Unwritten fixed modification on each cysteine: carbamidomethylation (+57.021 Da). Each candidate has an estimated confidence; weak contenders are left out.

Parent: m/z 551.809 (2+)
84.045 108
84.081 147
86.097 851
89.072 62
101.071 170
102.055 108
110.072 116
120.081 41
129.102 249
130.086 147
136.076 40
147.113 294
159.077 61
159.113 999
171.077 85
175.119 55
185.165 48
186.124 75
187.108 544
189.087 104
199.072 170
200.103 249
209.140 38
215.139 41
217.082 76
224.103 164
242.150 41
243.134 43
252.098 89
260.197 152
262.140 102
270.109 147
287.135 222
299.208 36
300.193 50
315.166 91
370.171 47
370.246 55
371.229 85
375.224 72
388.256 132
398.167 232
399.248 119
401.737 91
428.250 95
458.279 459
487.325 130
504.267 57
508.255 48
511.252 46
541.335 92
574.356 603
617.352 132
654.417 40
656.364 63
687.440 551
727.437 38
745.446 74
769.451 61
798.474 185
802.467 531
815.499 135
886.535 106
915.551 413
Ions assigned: {"84.045": "imm E-H2O", "84.081": "imm K-NH3", "86.097": "imm L/I", "101.071": "imm Q", "102.055": "a1", "129.102": "y1-H2O", "130.086": "y1-NH3", "147.113": "y1", "159.077": "int SA", "189.087": "a2", "199.072": "b2-H2O", "200.103": "int AQ", "217.082": "b2", "242.150": "int QL", "260.197": "y2", "270.109": "b3-H2O", "287.135": "int SAQ", "315.166": "int SVQ", "370.246": "y3-H2O", "371.229": "y3-NH3", "388.256": "y3", "398.167": "b4-H2O", "399.248": "y7-H2O 2+", "428.250": "int QLSV", "487.325": "y4", "511.252": "b5-H2O", "574.356": "y5", "687.440": "y6", "798.474": "y7-NH3", "815.499": "y7", "886.535": "y8"}
Peptide: ESAQLSVQLK [99%]
Calculated mass: 1101.6030 Da; Intensity explained: 55%; Cleavages seen: 8 of 9; Species: Cupriavidus necator; Measured neutral mass: 1101.603 Da; Stretches of unproven order: E1-S2
Probably mixed in: SVIGKLELDK/2 at m/z 551.33, with b2 187.108, y2 262.140, b3 300.193, y3 375.224, y4 504.267, y5 617.352, b7 727.437, y6 745.446, y7 802.467, y8 915.551

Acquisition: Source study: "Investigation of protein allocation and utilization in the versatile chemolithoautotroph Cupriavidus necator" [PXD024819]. Taxon: Cupriavidus necator H16. Recorded for this sample: strain: H16 (DSM 428); genome: GCA_000009285.2; material: whole cells; setting: chemostat steady state; medium: minimal medium, ammonium limitation (fructose carbon source); dilution rate: 0.25 per hour. Peptides were produced with trypsin as the protease. Recorded with HCD fragmentation (instrument: Q Exactive HF).